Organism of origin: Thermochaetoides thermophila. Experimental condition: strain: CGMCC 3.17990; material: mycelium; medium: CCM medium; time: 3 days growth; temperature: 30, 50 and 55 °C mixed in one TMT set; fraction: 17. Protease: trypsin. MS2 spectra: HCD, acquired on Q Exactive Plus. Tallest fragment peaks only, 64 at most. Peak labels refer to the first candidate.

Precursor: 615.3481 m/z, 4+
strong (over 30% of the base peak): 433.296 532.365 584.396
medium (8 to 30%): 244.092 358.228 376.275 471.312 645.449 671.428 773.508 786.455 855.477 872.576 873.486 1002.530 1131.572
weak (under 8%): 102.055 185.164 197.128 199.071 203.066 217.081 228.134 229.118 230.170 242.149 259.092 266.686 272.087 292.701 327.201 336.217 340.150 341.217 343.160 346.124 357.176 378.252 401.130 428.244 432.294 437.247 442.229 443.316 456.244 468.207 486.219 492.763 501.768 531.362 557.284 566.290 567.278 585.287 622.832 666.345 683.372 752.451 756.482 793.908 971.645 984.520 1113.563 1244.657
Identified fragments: y1 +K[TMT6plex] 376.275, y2 +G 433.296, y3 +V 532.365, y3++ 266.686, y4 +L 645.449, y5 +Q 773.508, y6 +V 872.576, y7 +V 971.645, b1 +[TMT6plex]-Q 358.228, b2 +L 471.312, b3 +L 584.396, b4 +S 671.428, b5 +D 786.455, b6 +S 873.486, b7 +E 1002.530, b8 +E 1131.572, b9 +L 1244.657, y5-NH3 756.482, b6-H2O 855.477, b7-H2O 984.520, b8-H2O 1113.563, a2 443.316, internal SE-H2O 199.071, internal SD 203.066, internal SE 217.081, internal QV 228.134, internal LD 229.118, internal QL 242.149, internal DQ 244.092, internal EE 259.092, internal QVV 327.201, internal VQL 341.217, internal DQV 343.160, internal SEE 346.124, internal LDQ 357.176, internal DQVV 442.229, internal LDQV 456.244, internal ELDQ 486.219, immonium E 102.055, intact tag 230.170
Interpretation: [TMT6plex]-QLLSDSEELDQVVQLVGK[TMT6plex]
Match probability: 99%
Competing matches: nothing close
Modifications: a TMT 6/10/11-plex tag on the N-terminus and a TMT 6/10/11-plex tag on K18
Formula: C102[13C]8H186N24[15N]2O36
Precursor error: -4.0 ppm
Matched intensity: 87%
Bond coverage: 16 of 17
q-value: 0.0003